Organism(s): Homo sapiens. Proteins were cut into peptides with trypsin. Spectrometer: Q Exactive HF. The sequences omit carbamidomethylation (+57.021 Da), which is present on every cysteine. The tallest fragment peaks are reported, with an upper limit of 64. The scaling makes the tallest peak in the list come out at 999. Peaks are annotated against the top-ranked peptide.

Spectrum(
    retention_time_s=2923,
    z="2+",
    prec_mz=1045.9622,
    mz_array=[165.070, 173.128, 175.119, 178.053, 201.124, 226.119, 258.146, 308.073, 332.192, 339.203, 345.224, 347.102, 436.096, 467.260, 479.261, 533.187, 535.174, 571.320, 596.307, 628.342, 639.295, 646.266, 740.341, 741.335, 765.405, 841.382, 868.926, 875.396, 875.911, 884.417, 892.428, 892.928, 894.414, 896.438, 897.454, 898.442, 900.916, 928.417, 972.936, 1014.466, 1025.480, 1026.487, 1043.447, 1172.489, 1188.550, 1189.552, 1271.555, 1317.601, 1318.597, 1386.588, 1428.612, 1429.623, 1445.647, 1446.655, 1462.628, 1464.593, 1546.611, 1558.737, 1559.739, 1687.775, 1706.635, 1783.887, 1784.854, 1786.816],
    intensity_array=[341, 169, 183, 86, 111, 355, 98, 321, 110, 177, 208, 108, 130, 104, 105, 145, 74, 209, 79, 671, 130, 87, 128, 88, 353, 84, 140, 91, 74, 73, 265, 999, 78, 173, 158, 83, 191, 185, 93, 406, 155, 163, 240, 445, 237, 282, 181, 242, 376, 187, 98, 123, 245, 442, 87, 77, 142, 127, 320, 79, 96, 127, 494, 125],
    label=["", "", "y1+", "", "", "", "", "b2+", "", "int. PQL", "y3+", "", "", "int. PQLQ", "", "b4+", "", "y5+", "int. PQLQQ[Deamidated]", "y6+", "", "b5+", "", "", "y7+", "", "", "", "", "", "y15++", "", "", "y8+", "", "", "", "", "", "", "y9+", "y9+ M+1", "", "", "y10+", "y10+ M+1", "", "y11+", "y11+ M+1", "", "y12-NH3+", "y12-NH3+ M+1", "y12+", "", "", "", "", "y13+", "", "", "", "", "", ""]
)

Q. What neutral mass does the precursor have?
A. That works out to 2089.910 Da: (m/z − 1.00728) × 2.

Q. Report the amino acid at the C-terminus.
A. R = arginine.

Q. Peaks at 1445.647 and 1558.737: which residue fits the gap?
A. Here the gap is 113.090, a match for leucine or isoleucine (L/I) with its residue mass of 113.084.

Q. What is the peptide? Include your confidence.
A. M[Oxidation]CPQLQQ[Deamidated]YEMHGPEGLR
Confidence: fairly confident, 95%

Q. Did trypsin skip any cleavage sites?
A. No, none.

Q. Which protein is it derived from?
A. Alpha-2-macroglobulin (A2M, P01023), residues 688 to 704.

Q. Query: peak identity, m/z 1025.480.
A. m/z 1025.480 represents y9+, namely the last 9 residues (EMHGPEGLR), charge 1+.

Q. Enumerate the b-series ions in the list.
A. b2, b4 and b5.